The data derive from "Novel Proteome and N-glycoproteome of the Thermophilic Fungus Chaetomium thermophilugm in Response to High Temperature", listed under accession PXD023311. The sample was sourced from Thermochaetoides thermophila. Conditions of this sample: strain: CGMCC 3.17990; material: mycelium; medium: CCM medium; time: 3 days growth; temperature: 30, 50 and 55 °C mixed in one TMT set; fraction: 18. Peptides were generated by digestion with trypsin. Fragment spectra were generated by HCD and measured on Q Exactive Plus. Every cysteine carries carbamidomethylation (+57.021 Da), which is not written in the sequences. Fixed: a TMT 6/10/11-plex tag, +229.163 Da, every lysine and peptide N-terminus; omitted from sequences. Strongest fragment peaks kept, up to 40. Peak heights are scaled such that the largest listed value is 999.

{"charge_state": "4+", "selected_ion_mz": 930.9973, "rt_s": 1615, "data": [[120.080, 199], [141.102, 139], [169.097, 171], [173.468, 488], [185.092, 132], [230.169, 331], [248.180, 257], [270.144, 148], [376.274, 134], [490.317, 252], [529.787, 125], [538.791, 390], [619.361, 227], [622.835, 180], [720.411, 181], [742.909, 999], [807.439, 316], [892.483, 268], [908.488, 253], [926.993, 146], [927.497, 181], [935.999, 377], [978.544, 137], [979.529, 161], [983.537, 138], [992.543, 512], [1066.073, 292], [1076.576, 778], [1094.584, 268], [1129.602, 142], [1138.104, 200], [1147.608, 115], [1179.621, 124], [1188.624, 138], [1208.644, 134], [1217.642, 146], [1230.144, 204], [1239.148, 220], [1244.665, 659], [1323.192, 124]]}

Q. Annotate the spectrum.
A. 742.909 b10++, 1076.576 y8, 1244.665 y10, 992.543 b15++, 538.791 y8++, 935.999 b14++, 230.169 cleaved tag, 807.439 y5, 1066.073 b16++, 1094.584 b17++, 892.483 b13++, 908.488 y6, 490.317 y2, 619.361 y3, 1239.148 b20++, 1230.144 b20-H2O++, 1138.104 b18++, 120.080 immonium F, 927.497 b14-H2O++ isotope, 720.411 y4, 622.835 y10++, 169.097 internal-PA, 979.529 y7, 270.144 internal-TPA, 926.993 b14-H2O++, 1129.602 y9-H2O, 141.102 internal-PA-CO, 1188.624 b19++, 983.537 b15-H2O++, 376.274 y1, 529.787 y8-H2O++, 1179.621 b19-H2O++, 1323.192 b22++, 1147.608 y9

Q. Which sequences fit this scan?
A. FAFGGTTESKPTTSLFGSTTPAPATSTENK
How sure: firm

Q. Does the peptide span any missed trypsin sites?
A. No site was missed.

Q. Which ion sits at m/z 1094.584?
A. For m/z 1094.584, the assignment is b17++: the first 17 residues (FAFGGTTESKPTTSLFG), charge 2+.

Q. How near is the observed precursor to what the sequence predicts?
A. m/z (calc) = 930.9948; error = +2.6 ppm.